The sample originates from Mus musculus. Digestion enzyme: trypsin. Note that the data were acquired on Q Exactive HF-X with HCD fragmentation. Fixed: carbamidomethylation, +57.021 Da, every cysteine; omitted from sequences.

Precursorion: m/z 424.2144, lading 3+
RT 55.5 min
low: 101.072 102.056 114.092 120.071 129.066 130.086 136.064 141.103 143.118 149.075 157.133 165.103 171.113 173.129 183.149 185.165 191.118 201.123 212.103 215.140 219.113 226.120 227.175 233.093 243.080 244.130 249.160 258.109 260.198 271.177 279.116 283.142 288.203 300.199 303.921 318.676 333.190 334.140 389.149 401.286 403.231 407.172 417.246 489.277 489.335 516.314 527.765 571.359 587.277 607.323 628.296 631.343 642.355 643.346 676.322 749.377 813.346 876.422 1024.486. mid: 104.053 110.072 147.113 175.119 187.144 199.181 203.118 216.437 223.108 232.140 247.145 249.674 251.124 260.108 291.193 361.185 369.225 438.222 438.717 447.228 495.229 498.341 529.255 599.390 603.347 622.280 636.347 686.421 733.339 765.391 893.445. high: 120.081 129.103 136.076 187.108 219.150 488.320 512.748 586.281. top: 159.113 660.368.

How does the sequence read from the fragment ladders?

The 3+ precursor at m/z 424.2144 corresponds to a neutral mass of 1269.621 Da.

Start at 19.018 (water plus a proton) and follow the y series from the C-terminus:
y1 175.119: +156.101 = R
y2 232.140: +57.021 = G
y3 361.185: +129.045 = E
y4 489.277: +128.092 = K
y5 636.347: +147.070 = F
y6 765.391: +129.044 = E
y7 893.445: +128.054 = Q
y8 1024.486: +131.041 = M
Taking the last y ion from MH+ leaves 246.14 = maybe F + V; order not shown

These steps get as far as [246.14]MQEFKEGR, leaving the gaps open.

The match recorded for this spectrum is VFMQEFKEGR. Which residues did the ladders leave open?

- VF: calculated 246.137, observed 246.14
Calculated mass 1269.618 Da; observed 1269.621 Da.

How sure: near certain, 99%
Assignments: 101.072 is imm. Q; 102.056 is imm. E; 104.053 is imm. M; 120.081 is imm. F; 175.119 is y1; 219.150 is a2; 232.140 is y2; 247.145 is b2; 318.676 is y5++; 361.185 is y3; 389.149 is internal MQE; 407.172 is internal FMQ; 438.222 is y7-H2O++; 438.717 is y7-NH3++; 447.228 is y7++; 489.277 is y4; 512.748 is y8++; 586.281 is y9++; 636.347 is y5; 765.391 is y6; 876.422 is y7-NH3; 893.445 is y7; 1024.486 is y8